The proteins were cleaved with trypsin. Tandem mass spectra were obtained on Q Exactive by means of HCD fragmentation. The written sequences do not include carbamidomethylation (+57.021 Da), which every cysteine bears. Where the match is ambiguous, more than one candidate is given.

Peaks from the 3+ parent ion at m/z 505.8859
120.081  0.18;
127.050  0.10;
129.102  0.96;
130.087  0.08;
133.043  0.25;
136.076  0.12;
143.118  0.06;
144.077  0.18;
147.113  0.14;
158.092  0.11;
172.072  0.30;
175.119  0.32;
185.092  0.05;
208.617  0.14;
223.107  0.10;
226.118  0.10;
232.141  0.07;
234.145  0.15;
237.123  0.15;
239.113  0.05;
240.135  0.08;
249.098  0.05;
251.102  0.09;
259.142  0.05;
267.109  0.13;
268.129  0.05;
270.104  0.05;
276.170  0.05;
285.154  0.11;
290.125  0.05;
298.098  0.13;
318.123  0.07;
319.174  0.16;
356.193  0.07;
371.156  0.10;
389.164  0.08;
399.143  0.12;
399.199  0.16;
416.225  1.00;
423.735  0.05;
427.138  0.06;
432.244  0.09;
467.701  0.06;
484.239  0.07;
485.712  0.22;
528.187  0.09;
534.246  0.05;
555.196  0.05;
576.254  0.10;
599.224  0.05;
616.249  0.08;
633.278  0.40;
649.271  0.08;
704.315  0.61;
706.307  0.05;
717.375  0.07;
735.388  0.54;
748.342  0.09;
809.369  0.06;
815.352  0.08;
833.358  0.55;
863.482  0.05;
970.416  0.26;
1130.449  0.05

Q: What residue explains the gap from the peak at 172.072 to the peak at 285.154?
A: The gap comes to 113.082. The residue that fits is leucine or isoleucine (L/I), residue mass 113.084.

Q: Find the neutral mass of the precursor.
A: M = (m/z − 1.00728) × 3 = 1514.636 Da.

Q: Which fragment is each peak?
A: Imm-C(cam) at 133.043, a2 at 144.077, y1-17 at 158.092, b2 at 172.072, y1 at 175.119, int PS at 185.092, y4^2 at 208.617, y2 at 232.141, int HE-28 at 239.113, int HE-18 at 249.098, int HE at 267.109, b3-17 at 268.129, int CH-28 at 270.104, b3 at 285.154, int CH at 298.098, y3 at 319.174, int TCH at 399.143, y4-17 at 399.199, y4 at 416.225, int CHE at 427.138, y9^2 at 485.712, int TCHE at 528.187, y5 at 576.254, y11^2 at 616.249, y6 at 633.278, y7 at 704.315, y8-18 at 815.352, y8 at 833.358, y9 at 970.416, y10 at 1130.449

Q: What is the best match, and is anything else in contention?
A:
1. NGLTCHEAGCPSGR (very high, 99%)

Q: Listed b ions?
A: b2 and b3.

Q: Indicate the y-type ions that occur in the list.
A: y1, y2, y3, y4, y5, y6, y7, y8, y9, y10 and y11.

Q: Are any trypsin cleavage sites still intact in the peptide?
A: Count: 0.